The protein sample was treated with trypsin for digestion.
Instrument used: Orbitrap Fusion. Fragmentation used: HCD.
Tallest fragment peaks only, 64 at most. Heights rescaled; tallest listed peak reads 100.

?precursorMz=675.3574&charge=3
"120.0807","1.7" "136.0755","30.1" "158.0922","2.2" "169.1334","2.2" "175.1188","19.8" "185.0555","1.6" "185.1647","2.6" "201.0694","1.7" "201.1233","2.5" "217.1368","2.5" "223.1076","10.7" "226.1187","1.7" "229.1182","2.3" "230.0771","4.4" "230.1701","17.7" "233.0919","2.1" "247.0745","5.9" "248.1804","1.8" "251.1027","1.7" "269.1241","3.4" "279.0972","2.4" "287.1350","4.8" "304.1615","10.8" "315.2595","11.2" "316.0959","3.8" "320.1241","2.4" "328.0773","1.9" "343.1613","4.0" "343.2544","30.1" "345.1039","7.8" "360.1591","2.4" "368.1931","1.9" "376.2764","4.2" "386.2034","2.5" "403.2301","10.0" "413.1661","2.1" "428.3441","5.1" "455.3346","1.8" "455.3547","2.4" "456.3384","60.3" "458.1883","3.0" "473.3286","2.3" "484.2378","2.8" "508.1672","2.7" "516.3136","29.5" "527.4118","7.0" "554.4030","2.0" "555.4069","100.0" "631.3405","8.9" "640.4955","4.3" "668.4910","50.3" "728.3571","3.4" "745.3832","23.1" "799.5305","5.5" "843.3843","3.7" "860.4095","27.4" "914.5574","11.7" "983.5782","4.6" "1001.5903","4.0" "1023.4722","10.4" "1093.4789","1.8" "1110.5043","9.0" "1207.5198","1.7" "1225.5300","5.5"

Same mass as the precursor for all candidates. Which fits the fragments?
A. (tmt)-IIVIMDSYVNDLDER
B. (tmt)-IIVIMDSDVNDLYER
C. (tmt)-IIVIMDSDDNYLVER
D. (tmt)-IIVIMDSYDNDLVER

Option D: (tmt)-IIVIMDSYDNDLVER. Matched b and y ions by option: 13 for A, 12 for B, 14 for C and 17 for D.

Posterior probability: 0.99
What each peak is:
y1 175.1188
y2 304.1615
y3 403.2301
y4 516.3136
y5 631.3405
y6 745.3832
y7 860.4095
y8 1023.4722
y9 1110.5043
y10 1225.5300
b1 343.2544
b2 456.3384
b3 555.4069
b4 668.4910
b5 799.5305
b6 914.5574
b7 1001.5903
y1-NH3 158.0922
y2-NH3 287.1350
y3-NH3 386.2034
y6-NH3 728.3571
y7-NH3 843.3843
y9-NH3 1093.4789
y10-H2O 1207.5198
b7-H2O 983.5782
a1 315.2595
a2 428.3441
a3 527.4118
a4 640.4955
internal-DL-CO 201.1233
internal-SY-CO 223.1076
internal-DL 229.1182
internal-DN 230.0771
internal-SY-H2O 233.0919
internal-MD 247.0745
internal-SY 251.1027
internal-YD 279.0972
internal-NDL 343.1613
internal-DND 345.1039
internal-IMD 360.1591
internal-DNDL 458.1883
internal-YDND 508.1672
Y immonium 136.0755
cleaved tag 230.1701